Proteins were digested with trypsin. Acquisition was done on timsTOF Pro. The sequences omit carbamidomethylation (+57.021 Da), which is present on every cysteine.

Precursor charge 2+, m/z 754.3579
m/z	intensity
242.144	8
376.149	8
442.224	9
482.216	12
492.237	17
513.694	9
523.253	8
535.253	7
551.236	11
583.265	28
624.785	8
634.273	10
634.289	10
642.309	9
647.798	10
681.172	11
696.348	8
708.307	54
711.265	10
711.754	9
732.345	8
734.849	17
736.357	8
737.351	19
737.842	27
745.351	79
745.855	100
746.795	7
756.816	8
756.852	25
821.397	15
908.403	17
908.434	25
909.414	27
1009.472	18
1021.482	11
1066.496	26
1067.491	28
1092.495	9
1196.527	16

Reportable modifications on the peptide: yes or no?
No, none to report.

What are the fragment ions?
y3 +MWR (492.237), y5 +SE (708.307), y6 +I (821.397), y7 +S (908.434), y8 +T (1009.472), y9 +G (1066.496), b4 (442.224), y11-H2O²⁺ (624.785), b5-NH3 (482.216), b6-NH3 (583.265), precursor-H2O²⁺ (745.351), precursor-NH3²⁺ (745.855), y9+i (1067.491)

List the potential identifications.
1. QIAEGTSISEMWR | 99%